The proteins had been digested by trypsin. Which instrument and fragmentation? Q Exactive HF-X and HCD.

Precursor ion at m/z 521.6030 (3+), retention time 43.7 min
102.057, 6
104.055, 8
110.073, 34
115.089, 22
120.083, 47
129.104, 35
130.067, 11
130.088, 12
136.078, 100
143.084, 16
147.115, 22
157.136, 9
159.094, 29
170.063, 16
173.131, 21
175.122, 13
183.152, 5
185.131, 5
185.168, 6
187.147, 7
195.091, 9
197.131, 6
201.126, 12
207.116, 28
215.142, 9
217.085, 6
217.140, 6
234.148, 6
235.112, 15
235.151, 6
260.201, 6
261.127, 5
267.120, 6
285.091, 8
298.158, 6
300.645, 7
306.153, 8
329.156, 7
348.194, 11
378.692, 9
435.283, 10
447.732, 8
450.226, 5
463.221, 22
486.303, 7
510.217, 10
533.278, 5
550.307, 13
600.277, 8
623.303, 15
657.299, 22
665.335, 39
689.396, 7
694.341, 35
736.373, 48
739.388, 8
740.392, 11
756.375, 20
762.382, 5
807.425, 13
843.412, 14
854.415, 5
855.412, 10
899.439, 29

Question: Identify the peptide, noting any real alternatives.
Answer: HGEWLAIVGHN(+0.98)GSGK (almost certain)

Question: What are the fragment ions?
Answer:
m/z 129.104: y1-H2O
m/z 694.341: b6
m/z 110.073: H immonium
m/z 159.094: W immonium
m/z 463.221: y5
m/z 147.115: y1
m/z 657.299: y7
m/z 756.375: y8
m/z 623.303: b5
m/z 807.425: b7
m/z 130.088: y1-NH3
m/z 348.194: y4
m/z 510.217: b4
m/z 195.091: b2
m/z 378.692: y8^2+
m/z 600.277: y6
m/z 329.156: y7^2+
m/z 300.645: y6^2+
m/z 102.057: E immonium